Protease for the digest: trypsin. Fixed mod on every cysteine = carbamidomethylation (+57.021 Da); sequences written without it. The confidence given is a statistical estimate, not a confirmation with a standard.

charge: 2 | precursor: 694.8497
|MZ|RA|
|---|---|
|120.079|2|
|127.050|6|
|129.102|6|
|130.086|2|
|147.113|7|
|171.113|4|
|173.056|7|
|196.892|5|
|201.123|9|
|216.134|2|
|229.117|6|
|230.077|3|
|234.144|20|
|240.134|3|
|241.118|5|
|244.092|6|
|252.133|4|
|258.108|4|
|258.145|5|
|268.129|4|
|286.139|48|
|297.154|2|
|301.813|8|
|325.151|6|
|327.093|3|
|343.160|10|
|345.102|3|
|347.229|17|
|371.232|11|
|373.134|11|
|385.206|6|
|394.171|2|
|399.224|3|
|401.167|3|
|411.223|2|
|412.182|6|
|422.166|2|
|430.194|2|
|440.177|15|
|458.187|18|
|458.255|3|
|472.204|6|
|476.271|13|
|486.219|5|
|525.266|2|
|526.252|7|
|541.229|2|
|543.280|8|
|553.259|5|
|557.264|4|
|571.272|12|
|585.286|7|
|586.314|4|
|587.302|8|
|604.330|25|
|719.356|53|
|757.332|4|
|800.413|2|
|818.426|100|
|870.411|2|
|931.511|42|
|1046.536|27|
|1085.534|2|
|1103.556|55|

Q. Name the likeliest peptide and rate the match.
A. GDLGDIVDQELSK 0.99

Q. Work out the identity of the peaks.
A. 129.102 (y1-H2O), 130.086 (y1-NH3), 147.113 (y1), 171.113 (internal LG), 173.056 (b2), 201.123 (internal LS), 216.134 (y2-H2O), 229.117 (internal DL), 234.144 (y2), 244.092 (internal DQ), 258.108 (internal QE), 258.145 (a3), 268.129 (b3-H2O), 286.139 (b3), 325.151 (b4-H2O), 343.160 (b4), 347.229 (y3), 373.134 (internal DQE), 385.206 (internal GDIV), 399.224 (internal LGDI), 401.167 (internal DLGD), 430.194 (a5), 440.177 (b5-H2O), 458.187 (b5), 472.204 (internal VDQE), 476.271 (y4), 486.219 (internal DQEL), 543.280 (y10-H2O 2+), 553.259 (b6-H2O), 571.272 (b6), 586.314 (y5-H2O), 587.302 (y5-NH3), 604.330 (y5), 719.356 (y6), 800.413 (y7-H2O), 818.426 (y7), 931.511 (y8), 1046.536 (y9), 1103.556 (y10)